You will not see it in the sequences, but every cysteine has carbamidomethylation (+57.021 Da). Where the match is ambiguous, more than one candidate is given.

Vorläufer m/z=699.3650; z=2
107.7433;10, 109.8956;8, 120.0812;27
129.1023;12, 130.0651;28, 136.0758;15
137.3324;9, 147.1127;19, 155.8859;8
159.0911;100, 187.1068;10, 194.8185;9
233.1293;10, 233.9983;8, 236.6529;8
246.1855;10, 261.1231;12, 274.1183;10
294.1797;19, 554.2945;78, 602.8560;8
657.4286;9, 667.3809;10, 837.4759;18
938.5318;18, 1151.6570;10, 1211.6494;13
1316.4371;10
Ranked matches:
#1 WSWTGLLPYFK	firm
Formula: C72H96N14O15; Calculated mass: 1396.7180 Da; Precursor mass error: -1.8 ppm; Bonds covered: 8 of 10; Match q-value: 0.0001; Stretches of unproven order: G5-L6, P8-Y9
Fragment ions: imm. W 159.0911, y4 554.2945, imm. F 120.0812, y1 147.1127, y2 294.1797, y7 837.4759, y8 938.5318, imm. Y 136.0758, y10 1211.6494, int(PY) 261.1231, y1-18 129.1023, b2 274.1183, int(PY-28) 233.1293, y5 667.3809

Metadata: The material is from Aspergillus brasiliensis CBS 101740. Experimental condition: strain: CBS 101740; material: conidia; treatment: untreated control; dose: 0 J/cm2. The protease here was trypsin. MS/MS acquired on Q Exactive HF.